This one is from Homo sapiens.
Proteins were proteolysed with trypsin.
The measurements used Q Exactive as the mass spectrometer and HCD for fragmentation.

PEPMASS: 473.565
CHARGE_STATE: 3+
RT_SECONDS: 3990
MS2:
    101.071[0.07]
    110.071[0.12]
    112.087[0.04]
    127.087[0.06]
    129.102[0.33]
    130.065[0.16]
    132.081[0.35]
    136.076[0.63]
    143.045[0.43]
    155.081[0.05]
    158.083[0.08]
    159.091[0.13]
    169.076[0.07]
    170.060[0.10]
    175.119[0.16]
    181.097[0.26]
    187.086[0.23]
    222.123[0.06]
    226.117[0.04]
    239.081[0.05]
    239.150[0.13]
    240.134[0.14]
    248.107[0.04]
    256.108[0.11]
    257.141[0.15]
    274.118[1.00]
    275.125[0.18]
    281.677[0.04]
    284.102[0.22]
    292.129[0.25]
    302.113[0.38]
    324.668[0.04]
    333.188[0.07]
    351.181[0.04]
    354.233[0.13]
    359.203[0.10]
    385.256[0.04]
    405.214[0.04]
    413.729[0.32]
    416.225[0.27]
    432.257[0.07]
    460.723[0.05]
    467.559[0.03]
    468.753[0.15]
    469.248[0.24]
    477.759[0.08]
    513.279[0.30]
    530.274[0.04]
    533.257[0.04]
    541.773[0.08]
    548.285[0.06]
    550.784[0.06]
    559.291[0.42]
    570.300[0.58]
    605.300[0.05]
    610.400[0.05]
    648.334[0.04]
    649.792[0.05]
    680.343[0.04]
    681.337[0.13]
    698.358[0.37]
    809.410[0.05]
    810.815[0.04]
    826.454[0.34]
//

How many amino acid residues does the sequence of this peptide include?
Peptide length = 12 residues.

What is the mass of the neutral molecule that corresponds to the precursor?
1417.673 Da, obtained as 3 × (m/z − 1.00728).

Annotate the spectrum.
{"immonium Q": 101.07, "immonium R-NH3": 112.09, "GP-CO internal": 127.09, "immonium Y": 136.08, "GP internal": 155.08, "immonium W": 159.09, "y1": 175.12, "y5(2+)": 257.14, "a2": 274.12, "b2-H2O": 284.10, "YQ internal": 292.13, "b2": 302.11, "y3": 359.20, "y8-NH3(2+)": 405.21, "y8(2+)": 413.73, "y4": 416.23, "precursor-H2O(3+)": 467.56, "y9-H2O(2+)": 468.75, "y9-NH3(2+)": 469.25, "y9(2+)": 477.76, "y5": 513.28, "YQKQ internal": 548.29, "y10(2+)": 559.29, "y6": 570.30, "y7-H2O": 680.34, "y7-NH3": 681.34, "y7": 698.36, "y8": 826.45}

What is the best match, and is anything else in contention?
DWYQKQGPGPSR
Confidence: 0.99

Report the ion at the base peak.
m/z 274.118 is due to a2, that is, the first 2 residues (DW), charge 1+, minus CO.